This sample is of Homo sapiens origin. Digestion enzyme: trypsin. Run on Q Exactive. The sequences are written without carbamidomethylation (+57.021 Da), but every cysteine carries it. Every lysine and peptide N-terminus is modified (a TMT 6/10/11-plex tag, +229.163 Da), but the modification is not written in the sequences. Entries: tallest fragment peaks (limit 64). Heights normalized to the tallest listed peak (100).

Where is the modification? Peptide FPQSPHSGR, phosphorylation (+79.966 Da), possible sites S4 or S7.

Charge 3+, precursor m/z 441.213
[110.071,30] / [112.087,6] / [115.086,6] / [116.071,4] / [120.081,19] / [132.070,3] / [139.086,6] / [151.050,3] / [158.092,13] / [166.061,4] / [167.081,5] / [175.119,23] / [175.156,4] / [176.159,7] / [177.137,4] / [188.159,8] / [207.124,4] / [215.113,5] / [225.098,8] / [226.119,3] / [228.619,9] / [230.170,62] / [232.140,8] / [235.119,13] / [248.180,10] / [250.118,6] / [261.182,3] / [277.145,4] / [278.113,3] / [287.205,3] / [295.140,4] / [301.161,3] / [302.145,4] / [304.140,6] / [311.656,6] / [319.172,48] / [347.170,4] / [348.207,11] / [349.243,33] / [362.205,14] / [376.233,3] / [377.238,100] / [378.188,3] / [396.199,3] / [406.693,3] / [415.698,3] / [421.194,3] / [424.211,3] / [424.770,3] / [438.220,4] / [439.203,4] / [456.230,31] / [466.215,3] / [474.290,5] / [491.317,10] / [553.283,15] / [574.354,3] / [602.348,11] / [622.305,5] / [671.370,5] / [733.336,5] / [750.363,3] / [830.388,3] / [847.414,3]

The assignment to S4 agrees with y3 at 319.172, y4 at 456.230 and y5 at 553.283, while the assignment to S7 does not. The peptide is FPQS[Phospho]PHSGR; the site is S4.

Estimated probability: 99%
Marked peaks: 110.071: imm H, 112.087: imm R-NH3, 120.081: imm F, 158.092: y1-NH3, 175.119: y1, 207.124: PH-CO internal, 215.113: y2-NH3, 225.098: HS internal, 226.119: PQ internal, 228.619: y4^2+, 230.170: cleaved tag, 232.140: y2, 235.119: PH internal, 277.145: y5^2+, 301.161: y3-H2O, 302.145: y3-NH3, 311.656: y6-H3PO4^2+, 319.172: y3, 349.243: a1, 377.238: b1, 424.211: y8-H3PO4^2+, 438.220: y4-H2O, 439.203: y4-NH3, 456.230: y4, 474.290: b2, 553.283: y5, 574.354: a3, 602.348: b3, 622.305: y6-H3PO4, 671.370: b4-H3PO4, 750.363: y7-H3PO4, 847.414: y8-H3PO4